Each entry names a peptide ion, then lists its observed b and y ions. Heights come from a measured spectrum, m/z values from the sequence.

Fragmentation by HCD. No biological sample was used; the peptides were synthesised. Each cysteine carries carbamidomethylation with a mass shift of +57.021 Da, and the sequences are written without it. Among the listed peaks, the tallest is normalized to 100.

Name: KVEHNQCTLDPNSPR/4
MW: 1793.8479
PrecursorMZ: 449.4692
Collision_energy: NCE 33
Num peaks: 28
136.589 2 y2^2+
175.119 26 y1
180.106 1 y3^2+
228.171 3 b2
247.640 1 b4^2+
272.172 38 y2
285.653 70 y5^2+
304.661 6 b5^2+
343.167 2 y6^2+
357.213 5 b3
359.204 74 y3
368.690 35 b6^2+
448.706 27 b7^2+
450.233 1 y8^2+
473.247 84 y4
480.221 2 y12^3+
494.272 16 b4
499.230 46 b8^2+
555.772 9 b9^2+
570.299 100 y5
608.315 8 b5
613.285 34 b10^2+
661.812 2 b11^2+
685.326 8 y6
736.374 12 b6
896.404 5 b7
997.452 5 b8
1225.563 3 b10

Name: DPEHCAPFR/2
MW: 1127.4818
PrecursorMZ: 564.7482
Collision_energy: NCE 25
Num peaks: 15
175.119 2 y1
213.087 2 b2
342.130 2 b3
394.187 21 y6^2+
419.240 5 y3
458.708 7 y7^2+
479.188 4 b4
490.277 5 y4
507.235 100 y8^2+
639.219 2 b5
650.308 15 y5
710.256 3 b6
787.367 12 y6
916.409 4 y7
954.377 1 b8

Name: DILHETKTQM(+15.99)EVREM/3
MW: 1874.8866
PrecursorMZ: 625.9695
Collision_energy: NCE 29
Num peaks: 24
150.058 17 y1
229.118 62 b2
240.134 3 b4^2+
342.202 10 b3
405.678 3 y6^2+
435.202 8 y3
479.261 22 b4
520.231 5 y8^2+
533.780 4 b9^2+
534.270 18 y4
584.278 10 y9^2+
608.304 20 b5
634.802 36 y10^2+
663.313 15 y5
671.819 3 b11^2+
699.324 71 y11^2+
709.352 18 b6
767.853 100 y12^2+
810.348 16 y6
824.395 44 y13^2+
837.446 5 b7
938.407 4 y7
1039.455 6 y8
1268.597 4 y10

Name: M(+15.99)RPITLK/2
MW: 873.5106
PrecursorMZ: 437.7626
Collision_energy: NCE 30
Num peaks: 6
147.113 100 y1
260.197 22 y2
308.168 15 b5^2+
514.281 26 b4
615.328 61 b5
728.412 45 b6

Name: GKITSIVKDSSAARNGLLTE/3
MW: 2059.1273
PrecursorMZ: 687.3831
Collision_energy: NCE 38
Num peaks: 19
148.060 74 y1
186.124 100 b2
249.108 76 y2
299.208 35 b3
362.192 3 y3
400.255 8 b4
487.287 9 b5
600.372 8 b6
699.440 3 b7
793.436 7 b16^2+
802.442 4 y7
849.979 10 b17^2+
906.521 4 b18^2+
944.516 7 y9
1031.548 7 y10
1118.580 13 y11
1233.607 19 y12
1361.702 13 y13
1460.770 5 y14

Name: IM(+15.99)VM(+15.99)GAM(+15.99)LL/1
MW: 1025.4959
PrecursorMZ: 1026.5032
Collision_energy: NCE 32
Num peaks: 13
245.186 3 y2
261.127 100 b2
360.195 93 b3
392.221 25 y3
463.258 5 y4
507.231 27 b4
520.280 6 y5
564.252 10 b5
635.289 65 b6
667.315 20 y6
766.384 13 y7
782.325 29 b7
895.409 5 b8

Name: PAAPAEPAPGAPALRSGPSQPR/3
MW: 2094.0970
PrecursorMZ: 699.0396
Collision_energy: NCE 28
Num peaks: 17
169.097 29 b2
175.119 4 y1
240.134 37 b3
337.187 3 b4
408.224 4 b5
537.267 17 b6
583.325 4 y11^2+
647.355 2 y13^2+
695.881 16 y14^2+
705.357 2 b8
731.400 3 y15^2+
779.926 100 y16^2+
844.447 11 y17^2+
879.966 11 y18^2+
928.492 70 y19^2+
964.011 11 y20^2+
999.529 6 y21^2+

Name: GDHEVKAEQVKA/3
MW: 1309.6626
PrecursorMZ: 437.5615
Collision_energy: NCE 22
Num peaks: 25
173.056 6 b2
218.150 20 y2
310.115 23 b3
317.218 6 y3
323.182 15 y6^2+
333.664 15 b6^2+
369.182 14 b7^2+
387.229 13 y7^2+
433.704 19 b8^2+
436.764 63 y8^2+
439.157 46 b4
445.277 19 y4
497.733 31 b9^2+
501.285 43 y9^2+
538.226 40 b5
547.267 100 b10^2+
569.814 38 y10^2+
574.320 18 y5
611.315 37 b11^2+
645.357 31 y6
666.321 10 b6
737.358 2 b7
866.400 3 b8
994.459 6 b9
1093.527 6 b10

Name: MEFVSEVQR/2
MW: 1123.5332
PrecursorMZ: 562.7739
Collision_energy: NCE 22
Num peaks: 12
175.119 17 y1
261.090 100 b2
402.246 13 y3
408.159 48 b3
432.732 21 y7^2+
507.227 18 b4
531.289 17 y4
594.259 6 b5
618.321 96 y5
717.389 42 y6
864.457 95 y7
993.500 15 y8

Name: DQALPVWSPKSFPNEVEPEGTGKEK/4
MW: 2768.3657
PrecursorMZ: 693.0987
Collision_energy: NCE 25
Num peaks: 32
147.113 1 y1
244.093 31 b2
315.130 33 b3
423.222 17 y8^2+
428.214 8 b4
487.743 3 y9^2+
537.277 2 y10^2+
601.799 1 y11^2+
619.341 2 y6
624.983 1 y17^3+
653.993 2 y18^3+
678.851 1 b12^2+
707.346 3 y13^2+
716.020 3 y19^3+
727.377 1 b13^2+
748.384 1 y7
749.043 1 y20^3+
781.394 100 y21^3+
784.399 2 b14^2+
810.414 1 b7
819.088 24 y22^3+
842.767 35 y23^3+
845.436 24 y8
848.920 2 b15^2+
898.454 1 b16^2+
936.971 5 y17^2+
974.479 8 y9
980.487 3 y18^2+
1073.526 9 y19^2+
1073.547 9 y10
1123.060 1 y20^2+
1171.587 3 y21^2+

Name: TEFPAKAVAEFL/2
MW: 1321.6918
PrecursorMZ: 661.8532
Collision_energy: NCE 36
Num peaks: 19
132.102 23 y1
231.098 100 b2
279.170 43 y2
373.198 1 b7^2+
378.166 11 b3
473.274 1 y9^2+
475.219 3 b4
546.256 3 b5
578.318 3 y5
649.356 4 y6
674.351 2 b6
745.388 13 b7
777.451 4 y7
844.456 7 b8
848.488 2 y8
915.493 6 b9
945.540 12 y9
1044.536 8 b10
1092.609 3 y10